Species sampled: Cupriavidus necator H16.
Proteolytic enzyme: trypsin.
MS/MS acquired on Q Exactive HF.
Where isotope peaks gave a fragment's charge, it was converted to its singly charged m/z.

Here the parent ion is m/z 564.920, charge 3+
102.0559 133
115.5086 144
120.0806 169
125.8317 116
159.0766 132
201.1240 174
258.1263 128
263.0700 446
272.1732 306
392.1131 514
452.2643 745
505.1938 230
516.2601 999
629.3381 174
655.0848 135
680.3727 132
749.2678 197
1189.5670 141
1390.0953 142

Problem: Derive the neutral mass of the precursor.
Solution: That works out to 1691.738 Da: (m/z − 1.00728) × 3.

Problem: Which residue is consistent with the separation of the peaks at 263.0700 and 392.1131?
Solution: The gap comes to 129.0431. The residue that fits is glutamate (E), residue mass 129.0426.

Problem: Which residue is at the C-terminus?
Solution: It is arginine (R).

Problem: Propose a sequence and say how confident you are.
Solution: M[Oxidation]DEIEDLSDLPM[Oxidation]PR
How sure: high, 99%
Lower-ranked matches: none found

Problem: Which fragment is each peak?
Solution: 102.0559 (immonium E), 201.1240 (int LS), 263.0700 (b2), 272.1732 (y2), 392.1131 (b3), 452.2643 (y4-CH4SO), 505.1938 (b4), 516.2601 (y4), 680.3727 (y6-CH4SO), 749.2678 (b6)

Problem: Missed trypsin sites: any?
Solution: No.

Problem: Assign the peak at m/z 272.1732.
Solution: Identity of m/z 272.1732: y2 - the last 2 residues (PR), charge 1+.